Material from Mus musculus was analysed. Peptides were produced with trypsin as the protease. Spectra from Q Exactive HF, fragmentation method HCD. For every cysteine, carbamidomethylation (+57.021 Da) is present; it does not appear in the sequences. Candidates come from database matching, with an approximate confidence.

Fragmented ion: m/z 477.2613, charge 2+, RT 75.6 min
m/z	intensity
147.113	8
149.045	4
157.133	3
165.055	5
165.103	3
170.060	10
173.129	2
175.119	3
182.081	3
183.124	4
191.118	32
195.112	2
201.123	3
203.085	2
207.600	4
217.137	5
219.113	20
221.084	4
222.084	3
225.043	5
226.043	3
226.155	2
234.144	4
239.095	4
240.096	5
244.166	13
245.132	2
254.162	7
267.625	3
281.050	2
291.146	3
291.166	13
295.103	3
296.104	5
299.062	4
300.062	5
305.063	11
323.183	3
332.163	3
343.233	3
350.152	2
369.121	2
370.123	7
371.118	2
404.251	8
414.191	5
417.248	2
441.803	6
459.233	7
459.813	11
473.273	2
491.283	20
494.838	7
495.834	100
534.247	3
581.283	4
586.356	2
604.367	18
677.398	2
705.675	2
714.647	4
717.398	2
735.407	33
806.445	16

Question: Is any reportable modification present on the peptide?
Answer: Negative.

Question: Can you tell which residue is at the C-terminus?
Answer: K (lysine).

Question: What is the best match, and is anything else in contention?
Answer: FAMLSLGSK (confidence 99%)

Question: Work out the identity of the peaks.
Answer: 147.113: y1, 191.118: a2, 219.113: b2, 234.144: y2, 291.166: y3, 332.163: int MLS, 350.152: b3, 404.251: y4, 473.273: y5-18, 491.283: y5, 586.356: y6-18, 604.367: y6, 717.398: y7-18, 735.407: y7, 806.445: y8